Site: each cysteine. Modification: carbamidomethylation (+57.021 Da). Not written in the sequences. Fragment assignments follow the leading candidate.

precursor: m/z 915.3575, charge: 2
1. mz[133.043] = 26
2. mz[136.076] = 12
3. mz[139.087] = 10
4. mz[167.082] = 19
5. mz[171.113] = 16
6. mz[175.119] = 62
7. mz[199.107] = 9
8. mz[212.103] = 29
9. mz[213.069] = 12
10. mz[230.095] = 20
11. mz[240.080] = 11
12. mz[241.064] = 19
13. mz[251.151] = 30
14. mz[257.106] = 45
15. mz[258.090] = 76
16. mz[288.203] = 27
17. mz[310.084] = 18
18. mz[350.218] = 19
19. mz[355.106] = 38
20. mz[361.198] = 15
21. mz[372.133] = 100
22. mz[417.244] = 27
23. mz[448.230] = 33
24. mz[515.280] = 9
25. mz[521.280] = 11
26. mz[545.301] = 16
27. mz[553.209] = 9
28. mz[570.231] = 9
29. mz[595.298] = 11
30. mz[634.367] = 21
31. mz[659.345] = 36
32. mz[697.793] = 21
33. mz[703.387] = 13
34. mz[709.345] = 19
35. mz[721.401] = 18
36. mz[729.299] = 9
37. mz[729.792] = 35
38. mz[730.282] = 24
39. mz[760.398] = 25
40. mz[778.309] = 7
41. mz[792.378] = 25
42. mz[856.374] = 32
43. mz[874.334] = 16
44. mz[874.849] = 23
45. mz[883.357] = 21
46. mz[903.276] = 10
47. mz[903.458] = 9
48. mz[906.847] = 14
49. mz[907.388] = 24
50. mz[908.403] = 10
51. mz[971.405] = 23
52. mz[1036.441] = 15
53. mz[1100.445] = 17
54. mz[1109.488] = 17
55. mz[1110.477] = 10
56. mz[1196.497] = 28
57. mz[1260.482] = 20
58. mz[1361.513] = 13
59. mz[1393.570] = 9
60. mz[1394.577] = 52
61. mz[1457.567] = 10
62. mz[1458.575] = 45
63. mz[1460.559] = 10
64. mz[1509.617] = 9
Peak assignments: {"y1+": 175.12, "y2+": 361.20, "y3+": 448.23, "y4+": 595.30, "y5+": 709.35, "y6+": 856.37, "y7+": 971.41, "y8+": 1100.45, "y9+": 1260.48, "y10+": 1361.51, "y11+": 1458.58, "y11++": 729.79, "b2+": 258.09, "b3+": 372.13, "b5+": 570.23, "y6-CH4SO+": 792.38, "y8-CH4SO+": 1036.44, "y11-CH4SO+": 1394.58, "y11-CH4SO++": 697.79, "b2-H2O+": 240.08, "b3-NH3+": 355.11, "b5-NH3+": 553.21, "a1+": 133.04, "a2+": 230.10, "precursor-CH4SO++": 883.36, "precursor-NH3++": 906.85, "PT-CO internal": 171.11, "PT internal": 199.11, "PN internal": 212.10}
First choice: CPNPTCEN(deam)M(ox)NFSWR
Estimated confidence: 0.99
Elemental formula: C75H108N22O26S3 | Theoretical neutral mass: 1828.6967 Da | Explained intensity: 57% | Backbone bonds with an ion: 12 of 13 | Measured neutral mass: 1828.700 Da

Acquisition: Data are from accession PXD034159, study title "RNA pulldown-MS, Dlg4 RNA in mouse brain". Organism: Mus musculus. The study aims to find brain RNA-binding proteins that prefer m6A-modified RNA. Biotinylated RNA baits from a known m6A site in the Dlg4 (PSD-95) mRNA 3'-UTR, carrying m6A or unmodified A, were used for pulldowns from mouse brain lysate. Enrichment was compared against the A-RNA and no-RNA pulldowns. Experimental condition: material: brain lysate; extract: RNA pulldown eluate (biotin elution). Proteins were proteolysed with trypsin. These spectra were measured on Q Exactive HF.